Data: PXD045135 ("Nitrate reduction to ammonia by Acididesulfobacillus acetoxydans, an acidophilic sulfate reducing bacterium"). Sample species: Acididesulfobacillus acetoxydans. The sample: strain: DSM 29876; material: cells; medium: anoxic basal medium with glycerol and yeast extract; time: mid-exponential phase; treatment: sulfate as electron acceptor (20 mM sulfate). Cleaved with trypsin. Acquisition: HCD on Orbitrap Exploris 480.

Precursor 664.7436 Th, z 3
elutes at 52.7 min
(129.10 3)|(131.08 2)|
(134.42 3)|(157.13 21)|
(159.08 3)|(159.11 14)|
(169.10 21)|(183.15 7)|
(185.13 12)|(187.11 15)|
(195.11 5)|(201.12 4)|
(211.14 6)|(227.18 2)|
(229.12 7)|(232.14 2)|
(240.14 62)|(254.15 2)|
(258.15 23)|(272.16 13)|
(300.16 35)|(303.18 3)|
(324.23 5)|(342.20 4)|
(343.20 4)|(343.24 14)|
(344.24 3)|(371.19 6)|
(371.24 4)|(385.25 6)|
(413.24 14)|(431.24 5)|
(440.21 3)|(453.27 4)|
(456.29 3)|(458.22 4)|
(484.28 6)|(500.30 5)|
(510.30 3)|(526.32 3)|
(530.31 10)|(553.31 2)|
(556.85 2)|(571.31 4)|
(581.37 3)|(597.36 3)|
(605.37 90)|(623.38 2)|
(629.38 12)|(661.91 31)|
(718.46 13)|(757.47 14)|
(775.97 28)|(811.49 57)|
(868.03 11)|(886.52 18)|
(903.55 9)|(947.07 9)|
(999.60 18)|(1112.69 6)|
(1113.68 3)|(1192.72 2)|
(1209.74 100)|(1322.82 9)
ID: VSAIADILPILEKVVQAGR
Probability correct: 0.90
Formula: C90H158N24O26 | Monoisotopic mass: 1991.1779 Da | Mass error: +15.6 ppm | Explained intensity: 91% | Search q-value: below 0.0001 | Protein match: Chaperonin GroEL (groEL, A0A8S0XW11) | Position in protein: 225-243 | Species: Acididesulfobacillus acetoxydans | Order not shown by the fragments: G18-R19
Labelled peaks: y(2) (232.14) | y(3) (303.18) | y(4) (431.24) | y(5) (530.31) | y(6) (629.38) | y(7) (757.47) | y(8) (886.52) | y(9) (999.60) | y(9)^2 (500.30) | y(10) (1112.69) | y(10)^2 (556.85) | y(11) (1209.74) | y(11)^2 (605.37) | y(12) (1322.82) | y(12)^2 (661.91) | y(13)^2 (718.46) | y(14)^2 (775.97) | y(15)^2 (811.49) | y(16)^2 (868.03) | y(17)^2 (903.55) | y(18)^2 (947.07) | b(2) (187.11) | b(3) (258.15) | b(2)-H2O (169.10) | b(3)-H2O (240.14) | a(2) (159.11) | int(SA-CO) (131.08) | int(AI-CO) (157.13) | int(SA) (159.08) | int(LP-CO) (183.15) | int(AI) (185.13) | int(DI-CO) (201.12) | int(LP) (211.14) | int(IL) (227.18) | int(DI) (229.12) | int(SAI-H2O) (254.15) | int(SAI) (272.16) | int(IAD) (300.16) | int(ILP) (324.23) | int(DIL) (342.20) | int(SAIA) (343.20) | int(AIAD) (371.19) | int(IADI) (413.24) | int(PILE) (453.27) | int(PILEK) (581.37)